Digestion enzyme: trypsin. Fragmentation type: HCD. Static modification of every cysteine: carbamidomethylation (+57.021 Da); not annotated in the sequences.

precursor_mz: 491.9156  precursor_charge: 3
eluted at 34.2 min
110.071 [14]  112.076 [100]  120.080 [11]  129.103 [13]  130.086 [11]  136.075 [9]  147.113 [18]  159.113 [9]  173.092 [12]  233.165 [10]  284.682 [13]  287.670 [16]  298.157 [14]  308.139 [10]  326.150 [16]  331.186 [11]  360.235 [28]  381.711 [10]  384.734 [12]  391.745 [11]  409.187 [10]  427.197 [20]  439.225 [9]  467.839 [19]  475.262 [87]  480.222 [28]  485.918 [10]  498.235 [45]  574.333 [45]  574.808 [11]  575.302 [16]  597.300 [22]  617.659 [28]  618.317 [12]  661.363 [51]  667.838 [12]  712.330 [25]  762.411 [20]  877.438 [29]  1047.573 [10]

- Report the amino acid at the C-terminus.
  Lysine [K].

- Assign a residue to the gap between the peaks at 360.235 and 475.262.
  Gap: 115.027 | Match: aspartate (D) | Residue mass: 115.027

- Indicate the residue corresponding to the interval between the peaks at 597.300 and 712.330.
  Peak-to-peak difference 115.030; matches aspartate (D), residue mass 115.027.

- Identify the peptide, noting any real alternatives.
  (ac)-PWTAVDTSVDGRK - very strong

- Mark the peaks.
  112.076 -> a1, 475.262 -> y4, 661.363 -> y6, 498.235 -> b4, 574.333 -> y5, 877.438 -> y8, 480.222 -> b4-H2O, 360.235 -> y3, 712.330 -> b6, 597.300 -> b5, 762.411 -> y7, 427.197 -> b3, 147.113 -> y1, 326.150 -> b2, 287.670 -> y5 2+, 298.157 -> a2, 129.103 -> y1-H2O, 667.838 -> y12 2+, 173.092 -> int(TA), 331.186 -> y6 2+, 574.808 -> y11 2+, 130.086 -> y1-NH3, 308.139 -> b2-H2O, 409.187 -> b3-H2O, 485.918 -> precursor-H2O 3+, 381.711 -> y7 2+, 439.225 -> y8 2+

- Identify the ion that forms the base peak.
  Peak m/z 112.076 -> a1: the first residue (P), charge 1+, minus CO.

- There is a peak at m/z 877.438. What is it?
  Ion: y8. m/z: 877.438. Corresponds to the last 8 residues (DTSVDGRK), charge 1+.